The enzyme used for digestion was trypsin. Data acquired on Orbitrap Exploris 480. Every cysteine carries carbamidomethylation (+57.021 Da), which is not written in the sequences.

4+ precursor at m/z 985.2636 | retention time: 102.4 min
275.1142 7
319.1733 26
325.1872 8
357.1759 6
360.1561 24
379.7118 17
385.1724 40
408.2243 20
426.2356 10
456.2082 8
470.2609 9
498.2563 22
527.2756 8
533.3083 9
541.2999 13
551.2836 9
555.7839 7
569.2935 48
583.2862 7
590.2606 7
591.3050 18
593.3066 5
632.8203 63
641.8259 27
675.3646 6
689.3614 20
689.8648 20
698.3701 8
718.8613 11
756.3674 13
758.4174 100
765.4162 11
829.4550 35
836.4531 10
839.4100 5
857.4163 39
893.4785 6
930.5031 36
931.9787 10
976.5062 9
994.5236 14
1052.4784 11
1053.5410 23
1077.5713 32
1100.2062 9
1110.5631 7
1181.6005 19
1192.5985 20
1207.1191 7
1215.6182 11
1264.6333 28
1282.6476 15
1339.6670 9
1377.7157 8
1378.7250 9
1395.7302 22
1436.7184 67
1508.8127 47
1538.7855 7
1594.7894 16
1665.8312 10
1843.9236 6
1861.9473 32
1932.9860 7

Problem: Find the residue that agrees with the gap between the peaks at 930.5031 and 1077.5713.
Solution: With a residue mass of 147.0684, phenylalanine (F) matches the gap of 147.0682.

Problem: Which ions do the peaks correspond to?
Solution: 758.4174 (y(7)) | 1436.7184 (y(13)) | 632.8203 (b(13)-H2O++) | 569.2935 (internal-PTGEIA) | 1508.8127 (b(15)) | 385.1724 (internal-PTGE) | 857.4163 (b(8)) | 930.5031 (y(9)) | 829.4550 (y(8)) | 1077.5713 (y(10)) | 1861.9473 (y(18)) | 1264.6333 (b(13)-H2O) | 641.8259 (b(13)++) | 319.1733 (y(3)) | 360.1561 (internal-PFD) | 1053.5410 (b(10)) | 1395.7302 (b(14)) | 498.2563 (internal-PTGEI) | 689.8648 (b(14)-H2O++ isotope) | 1192.5985 (y(11)) | 689.3614 (b(14)-H2O++) | 1181.6005 (b(12)) | 591.3050 (b(12)++) | 379.7118 (y(7)++) | 1594.7894 (y(15)) | 1282.6476 (b(13)) | 994.5236 (b(20)-H2O++) | 756.3674 (b(7)) | 718.8613 (y(13)++) | 1215.6182 (y(24)++) | 426.2356 (internal-PVGAT) | 1665.8312 (y(16)) | 1378.7250 (b(14)-H2O isotope) | 533.3083 (y(5)) | 1339.6670 (y(12)) | 1377.7157 (b(14)-H2O) | 527.2756 (b(10)++) | 325.1872 (internal-PVGA) | 698.3701 (b(14)++) | 1110.5631 (b(11)) | 1932.9860 (y(19)) | 1207.1191 (y(24)-NH3++) | 555.7839 (b(11)++) | 1843.9236 (y(18)-H2O) | 593.3066 (b(6)) | 839.4100 (b(8)-H2O)

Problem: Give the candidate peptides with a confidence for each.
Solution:
- LVGADHYTPVGATLIPTGEIAPVAGTPFDFTAPQTIGSR | 99%

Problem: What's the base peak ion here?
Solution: For m/z 758.4174, the assignment is y(7): the last 7 residues (PQTIGSR), charge 1+.

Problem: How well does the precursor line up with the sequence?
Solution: With a calculated m/z of 985.2638, the error comes to -0.2 ppm.